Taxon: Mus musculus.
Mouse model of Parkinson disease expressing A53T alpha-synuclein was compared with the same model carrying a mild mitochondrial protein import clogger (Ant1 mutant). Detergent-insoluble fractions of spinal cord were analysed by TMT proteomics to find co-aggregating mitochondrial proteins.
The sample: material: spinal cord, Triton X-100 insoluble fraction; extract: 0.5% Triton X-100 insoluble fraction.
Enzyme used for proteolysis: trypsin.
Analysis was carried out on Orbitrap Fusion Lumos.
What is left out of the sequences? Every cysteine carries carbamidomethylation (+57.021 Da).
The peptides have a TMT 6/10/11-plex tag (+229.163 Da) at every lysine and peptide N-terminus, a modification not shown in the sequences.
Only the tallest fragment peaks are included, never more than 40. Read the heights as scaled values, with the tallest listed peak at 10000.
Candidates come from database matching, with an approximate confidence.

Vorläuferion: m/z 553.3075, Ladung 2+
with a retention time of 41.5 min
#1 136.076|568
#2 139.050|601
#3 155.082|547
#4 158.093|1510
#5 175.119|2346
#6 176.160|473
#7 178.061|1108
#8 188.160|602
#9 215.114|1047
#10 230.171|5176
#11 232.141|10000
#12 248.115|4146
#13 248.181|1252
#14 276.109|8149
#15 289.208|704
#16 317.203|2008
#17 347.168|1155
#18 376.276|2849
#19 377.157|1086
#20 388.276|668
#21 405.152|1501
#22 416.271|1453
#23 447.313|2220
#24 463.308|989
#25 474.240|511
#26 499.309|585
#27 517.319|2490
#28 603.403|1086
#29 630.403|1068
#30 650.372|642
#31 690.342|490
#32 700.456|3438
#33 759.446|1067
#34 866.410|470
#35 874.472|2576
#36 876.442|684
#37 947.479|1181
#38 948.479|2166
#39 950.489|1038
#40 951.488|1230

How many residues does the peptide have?
A total of 8 residues.

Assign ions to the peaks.
y1+ at 175.119 | y2+ at 232.141 | y3+ at 347.168 | y6+ at 690.342 | b1+ at 317.203 | b2+ at 416.271 | b3+ at 517.319 | b4+ at 630.403 | b5+ at 759.446 | b6+ at 874.472 | y1-NH3+ at 158.093 | y2-NH3+ at 215.114 | b3-H2O+ at 499.309 | a1+ at 289.208 | a2+ at 388.276 | intact tag at 230.171

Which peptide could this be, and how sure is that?
SVTLEDGR
Conf.: 0.99

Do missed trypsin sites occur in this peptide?
Missed cleavages: none.

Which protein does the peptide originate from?
NADP-dependent malic enzyme, mitochondrial (Me3, Q8BMF3), residues 473 to 480.